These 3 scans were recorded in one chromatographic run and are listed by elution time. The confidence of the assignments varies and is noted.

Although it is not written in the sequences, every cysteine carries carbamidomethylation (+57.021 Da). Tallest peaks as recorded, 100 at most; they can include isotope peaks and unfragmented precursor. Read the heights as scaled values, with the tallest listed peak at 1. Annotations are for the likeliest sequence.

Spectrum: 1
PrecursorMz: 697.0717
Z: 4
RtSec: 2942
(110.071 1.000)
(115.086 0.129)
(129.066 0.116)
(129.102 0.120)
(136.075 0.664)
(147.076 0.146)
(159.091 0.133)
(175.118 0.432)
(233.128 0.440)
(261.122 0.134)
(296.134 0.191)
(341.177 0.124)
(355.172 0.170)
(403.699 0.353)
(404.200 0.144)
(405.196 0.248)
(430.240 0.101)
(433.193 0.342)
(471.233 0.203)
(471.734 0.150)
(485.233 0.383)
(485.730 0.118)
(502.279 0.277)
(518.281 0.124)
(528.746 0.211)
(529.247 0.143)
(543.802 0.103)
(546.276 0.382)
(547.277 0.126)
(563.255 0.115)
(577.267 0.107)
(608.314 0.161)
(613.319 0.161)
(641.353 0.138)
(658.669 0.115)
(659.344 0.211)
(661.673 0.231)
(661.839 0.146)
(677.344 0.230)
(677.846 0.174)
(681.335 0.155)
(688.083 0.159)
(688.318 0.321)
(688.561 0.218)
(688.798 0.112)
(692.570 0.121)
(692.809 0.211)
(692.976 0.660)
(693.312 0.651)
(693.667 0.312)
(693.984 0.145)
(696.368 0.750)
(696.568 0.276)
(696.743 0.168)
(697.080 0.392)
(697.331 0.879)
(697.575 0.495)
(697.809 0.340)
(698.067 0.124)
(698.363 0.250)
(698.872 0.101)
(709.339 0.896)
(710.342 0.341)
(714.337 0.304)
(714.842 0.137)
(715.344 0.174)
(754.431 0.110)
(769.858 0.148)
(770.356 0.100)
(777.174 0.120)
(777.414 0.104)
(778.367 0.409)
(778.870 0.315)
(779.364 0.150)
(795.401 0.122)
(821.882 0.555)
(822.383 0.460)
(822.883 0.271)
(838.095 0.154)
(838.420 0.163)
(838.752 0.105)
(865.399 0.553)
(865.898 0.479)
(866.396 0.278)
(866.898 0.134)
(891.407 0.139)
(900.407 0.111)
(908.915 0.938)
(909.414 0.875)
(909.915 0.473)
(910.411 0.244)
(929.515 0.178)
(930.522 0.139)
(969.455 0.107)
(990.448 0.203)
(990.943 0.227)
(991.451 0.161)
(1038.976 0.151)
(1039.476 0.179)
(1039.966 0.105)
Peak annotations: 175.118 (y1), 502.279 (y4), 608.314 (y9++), 714.337 (y11++), 778.367 (y12++), 821.882 (y13++), 865.399 (y14++), 577.267 (y14+++), 908.915 (y15++), 990.448 (y16++), 1038.976 (y17++), 296.134 (b3), 433.193 (b4), 546.276 (b5), 709.339 (b6), 355.172 (b6++), 403.699 (b7++), 969.455 (b8), 485.233 (b8++), 528.746 (b9++), 641.353 (y5-NH3), 754.431 (y6-NH3), 769.858 (y12-NH3++), 900.407 (y15-NH3++), 563.255 (b10-H2O++), 405.196 (a4), 518.281 (a5), 692.570 (precursor-H2O++++), 692.809 (precursor-NH3++++), 233.128 (internal-YP-CO), 261.122 (internal-YP), 110.071 (Imm-H), 136.075 (Imm-Y), 159.091 (Imm-W), 404.200 (b7++ 13C), 485.730 (b8++ 13C), 529.247 (b9++ 13C), 547.277 (b5 13C), 710.342 (b6 13C), 714.842 (y11++ 13C), 715.344 (y11++ 13C2), 770.356 (y12-NH3++ 13C), 778.870 (y12++ 13C), 779.364 (y12++ 13C2), 822.383 (y13++ 13C), 822.883 (y13++ 13C2), 865.898 (y14++ 13C), 866.396 (y14++ 13C2), 866.898 (y14++ 13C3), 909.414 (y15++ 13C), 909.915 (y15++ 13C2), 910.411 (y15++ 13C3), 990.943 (y16++ 13C), 991.451 (y16++ 13C2), 1039.476 (y17++ 13C)
Peptide matches:
  ASHHIYPYSSSQD[Dehydrated]DEEWLRPVMR | 45%
  ASHHIYPYSSSQDD[Dehydrated]EEWLRPVMR | 45%
Organism: Homo sapiens | Measured neutral mass: 2784.258 Da

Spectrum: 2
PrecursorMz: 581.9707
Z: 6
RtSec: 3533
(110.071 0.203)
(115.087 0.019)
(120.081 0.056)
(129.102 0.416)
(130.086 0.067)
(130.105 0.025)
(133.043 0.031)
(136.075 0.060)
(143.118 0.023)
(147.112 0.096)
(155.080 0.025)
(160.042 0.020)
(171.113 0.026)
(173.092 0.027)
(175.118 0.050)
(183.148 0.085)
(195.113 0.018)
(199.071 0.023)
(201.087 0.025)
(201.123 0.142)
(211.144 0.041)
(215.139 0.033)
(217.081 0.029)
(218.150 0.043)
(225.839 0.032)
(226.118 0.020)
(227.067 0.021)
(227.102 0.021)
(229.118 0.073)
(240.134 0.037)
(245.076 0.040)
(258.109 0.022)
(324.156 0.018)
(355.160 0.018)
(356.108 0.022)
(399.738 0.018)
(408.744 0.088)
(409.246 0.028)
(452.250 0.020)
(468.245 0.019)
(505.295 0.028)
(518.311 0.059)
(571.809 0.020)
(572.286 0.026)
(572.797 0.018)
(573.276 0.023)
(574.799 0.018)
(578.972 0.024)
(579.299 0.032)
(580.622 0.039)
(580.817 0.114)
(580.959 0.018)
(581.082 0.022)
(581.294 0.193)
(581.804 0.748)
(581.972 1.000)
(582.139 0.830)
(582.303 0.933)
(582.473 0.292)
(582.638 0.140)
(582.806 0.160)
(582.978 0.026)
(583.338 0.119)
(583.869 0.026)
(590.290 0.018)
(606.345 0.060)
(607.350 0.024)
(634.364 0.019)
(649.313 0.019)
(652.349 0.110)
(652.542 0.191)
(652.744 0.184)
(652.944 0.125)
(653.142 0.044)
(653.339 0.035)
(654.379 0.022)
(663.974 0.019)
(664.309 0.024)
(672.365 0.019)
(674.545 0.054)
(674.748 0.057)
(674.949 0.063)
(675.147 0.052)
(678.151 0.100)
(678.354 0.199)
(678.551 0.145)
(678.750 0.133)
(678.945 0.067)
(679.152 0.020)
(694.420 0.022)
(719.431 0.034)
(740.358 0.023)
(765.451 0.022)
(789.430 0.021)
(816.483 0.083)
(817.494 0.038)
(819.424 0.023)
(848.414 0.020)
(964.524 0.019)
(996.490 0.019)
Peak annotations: 147.112 (y1), 218.150 (y2), 505.295 (y5), 606.345 (y6), 719.431 (y7), 816.483 (y8), 408.744 (y8++), 634.364 (y12++), 654.379 (y18+++), 229.118 (b2), 740.358 (b19+++), 129.102 (y1-H2O), 130.086 (y1-NH3), 399.738 (y8-H2O++), 201.123 (a2), 578.972 (precursor-NH3^6), 581.804 (precursor^6), 324.156 (internal-PPE), 452.250 (internal-PPEK), 694.420 (internal-PVRLDL), 110.071 (Imm-H), 133.043 (Imm-C(cam)), 130.105 (y1-H2O 13C), 409.246 (y8++ 13C), 581.972 (precursor^6 13C), 582.139 (precursor^6 13C2), 582.303 (precursor^6 13C3), 607.350 (y6 13C)
Peptide matches:
  VEN[Deamidated]EAEKDLQCHAPVRLDLPPEKPLTSSLAK as its M+1 isotope | 50%
  VENEAEKDLQCHAPVRLDLPPEKPLTSSLAK as its M+2 isotope | 30%
  VENEAEKDLQ[Deamidated]CHAPVRLDLPPEKPLTSSLAK as its M+1 isotope | 15%
Organism: Homo sapiens | Measured neutral mass: 3485.781 Da (M+1 peak)

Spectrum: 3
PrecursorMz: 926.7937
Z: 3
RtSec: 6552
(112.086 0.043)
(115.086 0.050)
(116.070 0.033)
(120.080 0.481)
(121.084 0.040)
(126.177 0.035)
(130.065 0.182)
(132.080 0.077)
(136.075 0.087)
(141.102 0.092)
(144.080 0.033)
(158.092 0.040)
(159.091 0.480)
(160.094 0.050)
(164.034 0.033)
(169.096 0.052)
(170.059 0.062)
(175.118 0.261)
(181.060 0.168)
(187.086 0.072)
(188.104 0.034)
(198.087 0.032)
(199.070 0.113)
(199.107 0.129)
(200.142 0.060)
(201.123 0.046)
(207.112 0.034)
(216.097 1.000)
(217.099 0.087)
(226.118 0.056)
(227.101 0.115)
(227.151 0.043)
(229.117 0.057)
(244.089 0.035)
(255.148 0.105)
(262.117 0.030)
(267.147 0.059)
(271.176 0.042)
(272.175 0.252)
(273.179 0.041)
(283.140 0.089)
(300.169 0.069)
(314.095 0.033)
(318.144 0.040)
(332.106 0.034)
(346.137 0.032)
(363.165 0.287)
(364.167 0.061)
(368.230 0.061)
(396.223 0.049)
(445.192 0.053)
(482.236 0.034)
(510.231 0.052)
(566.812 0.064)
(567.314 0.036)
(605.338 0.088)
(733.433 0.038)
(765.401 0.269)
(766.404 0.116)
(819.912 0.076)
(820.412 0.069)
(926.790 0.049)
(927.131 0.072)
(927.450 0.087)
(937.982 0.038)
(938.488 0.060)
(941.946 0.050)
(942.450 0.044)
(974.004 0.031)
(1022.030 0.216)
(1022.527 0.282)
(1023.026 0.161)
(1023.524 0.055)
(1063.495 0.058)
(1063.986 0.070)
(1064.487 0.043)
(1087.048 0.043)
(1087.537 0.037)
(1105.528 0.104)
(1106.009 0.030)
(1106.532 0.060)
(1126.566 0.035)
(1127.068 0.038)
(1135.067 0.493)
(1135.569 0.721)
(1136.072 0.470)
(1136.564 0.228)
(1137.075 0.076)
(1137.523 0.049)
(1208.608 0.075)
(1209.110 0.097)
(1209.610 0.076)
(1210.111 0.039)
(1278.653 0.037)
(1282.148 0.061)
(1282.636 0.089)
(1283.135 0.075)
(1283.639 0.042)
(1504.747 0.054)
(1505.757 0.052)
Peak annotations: 175.118 (y1), 765.401 (y6), 1105.528 (y9), 937.982 (y16++), 1022.030 (y18++), 1135.067 (y20++), 1208.608 (y21++), 1282.148 (y22++), 216.097 (b2), 363.165 (b3), 510.231 (b4), 158.092 (y1-NH3), 271.176 (y2-NH3), 1126.566 (y20-NH3++), 198.087 (b2-H2O), 199.070 (b2-NH3), 346.137 (b3-NH3), 188.104 (a2), 482.236 (a4), 926.790 (precursor+++), 141.102 (internal-PA-CO), 169.096 (internal-PA), 199.107 (internal-PE-CO), 201.123 (internal-SI), 226.118 (internal-PQ), 227.101 (internal-PE), 272.175 (internal-LW-CO), 283.140 (internal-PAGG), 300.169 (internal-LW), 396.223 (internal-PAGGL), 112.086 (Imm-R-NH3), 120.080 (Imm-F), 159.091 (Imm-W), 121.084 (Imm-F 13C), 160.094 (Imm-W 13C), 217.099 (b2 13C), 273.179 (internal-LW-CO 13C), 364.167 (b3 13C), 766.404 (y6 13C), 927.131 (precursor+++ 13C), 938.488 (y16++ 13C), 1022.527 (y18++ 13C), 1023.026 (y18++ 13C2), 1023.524 (y18++ 13C3), 1106.532 (y9 13C), 1127.068 (y20-NH3++ 13C), 1135.569 (y20++ 13C), 1136.072 (y20++ 13C2), 1209.110 (y21++ 13C), 1209.610 (y21++ 13C2), 1210.111 (y21++ 13C3)
Peptide matches:
  SQFFPEPAGGLWSIRPQN[Deamidated]GWSFIR | 90%
Modifications: deamidation on N18 | Formula: C131H184N34O34 | Calculated monoisotopic mass: 2777.3714 Da | Intensity explained: 72% | Organism: Homo sapiens | Measured neutral mass: 2777.359 Da

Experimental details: Sample organism: Homo sapiens. PBAF (expressed in Expi293F cells) mixed 1:1 with acetylated nucleosome plus ADP-BeF3, cross-linked with DSS, acetone precipitated, reduced, alkylated, trypsin digested, C18 desalted; EASY-nLC, Q Exactive DDA, pLink2 analysis. Sample details: strain: Expi293F; material: purified recombinant PBAF complex bound to acetylated nucleosome; treatment: DSS cross-linking with ADP-BeF3. The digesting enzyme was trypsin. Precursors were fragmented using HCD; instrument: Q Exactive.